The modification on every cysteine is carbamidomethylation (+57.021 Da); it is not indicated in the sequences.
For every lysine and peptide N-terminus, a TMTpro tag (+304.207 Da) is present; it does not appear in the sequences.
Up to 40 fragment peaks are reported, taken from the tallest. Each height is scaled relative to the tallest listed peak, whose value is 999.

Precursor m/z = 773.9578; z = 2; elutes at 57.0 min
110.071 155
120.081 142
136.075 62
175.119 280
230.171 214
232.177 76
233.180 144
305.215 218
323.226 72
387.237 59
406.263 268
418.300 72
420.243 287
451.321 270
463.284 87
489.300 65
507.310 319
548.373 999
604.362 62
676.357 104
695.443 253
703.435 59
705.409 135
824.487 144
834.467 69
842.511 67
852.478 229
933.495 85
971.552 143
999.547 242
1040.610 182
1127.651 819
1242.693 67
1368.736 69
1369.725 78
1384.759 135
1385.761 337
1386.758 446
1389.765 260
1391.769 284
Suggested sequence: TTPTFFPK (99%)
Modified residues: only the fixed ones; Formula: C62[13C]14H117N11[15N]4O18; Share of listed intensity explained: 47%; Bonds covered: 7 of 7; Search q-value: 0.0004; Organism: Homo sapiens; Precursor neutral mass: 1545.901 Da
Peak annotations: 120.081 is imm F | 305.215 is whole tag | 406.263 is b1 | 451.321 is y1 | 489.300 is b2-H2O | 507.310 is b2 | 548.373 is y2 | 604.362 is b3 | 695.443 is y3 | 705.409 is b4 | 824.487 is a5 | 834.467 is b5-H2O | 842.511 is y4 | 852.478 is b5 | 971.552 is a6 | 999.547 is b6 | 1040.610 is y6

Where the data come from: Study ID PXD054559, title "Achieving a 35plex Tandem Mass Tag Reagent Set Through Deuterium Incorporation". Sample organism: Homo sapiens. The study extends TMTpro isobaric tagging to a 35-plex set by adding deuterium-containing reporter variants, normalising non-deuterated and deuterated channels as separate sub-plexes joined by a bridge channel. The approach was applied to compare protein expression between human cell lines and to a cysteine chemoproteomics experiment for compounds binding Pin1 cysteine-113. Experimental condition: material: cells. Protease: trypsin. Fragmentation type: HCD.